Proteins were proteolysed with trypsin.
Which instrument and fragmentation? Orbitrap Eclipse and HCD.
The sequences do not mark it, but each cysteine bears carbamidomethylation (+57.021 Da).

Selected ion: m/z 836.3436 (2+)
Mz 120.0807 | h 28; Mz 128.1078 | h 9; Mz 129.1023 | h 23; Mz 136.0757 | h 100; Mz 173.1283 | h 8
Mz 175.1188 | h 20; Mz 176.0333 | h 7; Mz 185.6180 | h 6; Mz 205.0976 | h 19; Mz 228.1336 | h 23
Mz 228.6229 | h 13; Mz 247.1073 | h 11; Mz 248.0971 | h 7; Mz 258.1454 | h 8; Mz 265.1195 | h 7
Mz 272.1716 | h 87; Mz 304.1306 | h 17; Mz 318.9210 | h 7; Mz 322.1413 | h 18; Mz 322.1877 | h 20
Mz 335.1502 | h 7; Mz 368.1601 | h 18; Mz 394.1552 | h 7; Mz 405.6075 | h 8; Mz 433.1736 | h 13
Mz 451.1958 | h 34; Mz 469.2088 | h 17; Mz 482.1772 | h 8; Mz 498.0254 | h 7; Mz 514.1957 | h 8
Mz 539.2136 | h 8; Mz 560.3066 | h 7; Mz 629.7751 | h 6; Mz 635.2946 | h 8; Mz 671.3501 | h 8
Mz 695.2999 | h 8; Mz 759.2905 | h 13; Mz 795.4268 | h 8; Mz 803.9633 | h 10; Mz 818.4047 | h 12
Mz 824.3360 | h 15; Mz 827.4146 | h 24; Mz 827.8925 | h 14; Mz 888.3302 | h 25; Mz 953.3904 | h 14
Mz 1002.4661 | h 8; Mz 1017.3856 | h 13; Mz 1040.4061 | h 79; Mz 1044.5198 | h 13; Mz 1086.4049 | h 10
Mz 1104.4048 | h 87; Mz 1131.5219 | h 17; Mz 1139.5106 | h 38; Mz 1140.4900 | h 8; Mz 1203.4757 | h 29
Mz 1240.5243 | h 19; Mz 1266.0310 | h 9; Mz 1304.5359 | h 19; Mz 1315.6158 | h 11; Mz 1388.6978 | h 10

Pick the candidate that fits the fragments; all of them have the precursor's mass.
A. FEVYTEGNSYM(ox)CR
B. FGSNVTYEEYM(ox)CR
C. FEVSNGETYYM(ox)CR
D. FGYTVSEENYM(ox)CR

Answer: D, FGYTVSEENYM(ox)CR. b and y ions matched to peaks: 3 for A, 4 for B, 3 for C and 12 for D.

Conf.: confident
Fragment annotation: 136.0757 immonium Y | 1104.4048 y8 | 1040.4061 y8-CH4SO | 451.1958 b4-H2O | 1203.4757 y9 | 120.0807 immonium F | 888.3302 y6 | 175.1188 y1 | 205.0976 b2 | 1240.5243 y10-CH4SO | 1304.5359 y10 | 368.1601 b3 | 322.1413 int(GYT) | 469.2088 b4 | 304.1306 int(GYT-H2O) | 824.3360 y6-CH4SO | 759.2905 y5 | 1017.3856 y7 | 247.1073 int(YT-H2O) | 1086.4049 y8-H2O | 482.1772 y3 | 265.1195 int(YT) | 335.1502 y2